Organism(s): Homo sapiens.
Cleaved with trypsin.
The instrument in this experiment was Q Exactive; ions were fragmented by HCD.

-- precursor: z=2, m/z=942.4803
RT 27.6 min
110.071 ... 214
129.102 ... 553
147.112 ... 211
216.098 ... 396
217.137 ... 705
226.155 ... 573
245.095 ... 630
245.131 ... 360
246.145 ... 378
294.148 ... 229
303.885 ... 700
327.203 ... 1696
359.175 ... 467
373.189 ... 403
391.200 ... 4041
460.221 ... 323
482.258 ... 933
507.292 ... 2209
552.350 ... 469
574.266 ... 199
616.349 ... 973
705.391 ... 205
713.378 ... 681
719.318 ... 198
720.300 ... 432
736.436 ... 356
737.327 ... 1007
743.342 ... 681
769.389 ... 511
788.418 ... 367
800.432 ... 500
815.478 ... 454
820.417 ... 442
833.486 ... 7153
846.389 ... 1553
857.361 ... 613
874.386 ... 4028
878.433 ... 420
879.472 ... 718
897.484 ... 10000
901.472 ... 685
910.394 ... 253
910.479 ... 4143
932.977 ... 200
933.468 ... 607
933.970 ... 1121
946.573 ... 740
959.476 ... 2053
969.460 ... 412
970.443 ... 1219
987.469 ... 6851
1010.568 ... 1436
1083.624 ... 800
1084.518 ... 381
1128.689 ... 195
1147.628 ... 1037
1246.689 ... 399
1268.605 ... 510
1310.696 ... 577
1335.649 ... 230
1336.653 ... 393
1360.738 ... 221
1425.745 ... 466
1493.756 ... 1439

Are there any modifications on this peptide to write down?
Yes, the peptide has oxidation on M15.

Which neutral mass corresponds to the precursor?
The value is 1882.946 Da, the product of (m/z − 1.00728) and 2.

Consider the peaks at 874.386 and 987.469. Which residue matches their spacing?
The interval measures 113.083 and matches leucine or isoleucine (L/I), residue mass 113.084.

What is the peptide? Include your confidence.
MLNTNYHLPPSPKPM(ox)K, secure

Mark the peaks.
110.071 → immonium H
129.102 → y(1)-18
147.112 → y(1)
216.098 → internal-NT
217.137 → a(2)
226.155 → internal-PK
245.095 → internal-PM(ox)
245.131 → b(2)
294.148 → y(2)
327.203 → y(3)-64
359.175 → b(3)
373.189 → y(3)-18
391.200 → y(3)
460.221 → b(4)
507.292 → internal-PPSPK
552.350 → y(5)-64
574.266 → b(5)
616.349 → y(5)
719.318 → b(6)-18
720.300 → b(6)-17
736.436 → y(7)-64
737.327 → b(6)
788.418 → y(14)-64^2+
800.432 → y(7)
820.417 → y(14)^2+
833.486 → y(8)-64
846.389 → a(7)
857.361 → b(7)-17
874.386 → b(7)
879.472 → y(8)-18
897.484 → y(8)
910.479 → precursor-64^2+
933.468 → precursor-18^2+
933.970 → precursor-17^2+
946.573 → y(9)-64
959.476 → a(8)
969.460 → b(8)-18
970.443 → b(8)-17
987.469 → b(8)
1010.568 → y(9)
1083.624 → y(10)-64
1084.518 → b(9)
1147.628 → y(10)
1246.689 → y(11)-64
1268.605 → b(11)
1310.696 → y(11)
1360.738 → y(12)-64
1493.756 → b(13)

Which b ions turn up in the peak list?
b2, b3, b4, b5, b6, b7, b8, b9, b11 and b13.

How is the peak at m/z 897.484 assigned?
The ion at m/z 897.484 is y(8), corresponding to the last 8 residues (PPSPKPMK), charge 1+.

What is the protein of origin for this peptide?
ATP synthase F(0) complex subunit 8 (MT-ATP8, P03928), residues 28 to 43.

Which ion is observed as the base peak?
m/z 897.484 is due to y(8), that is, the last 8 residues (PPSPKPMK), charge 1+.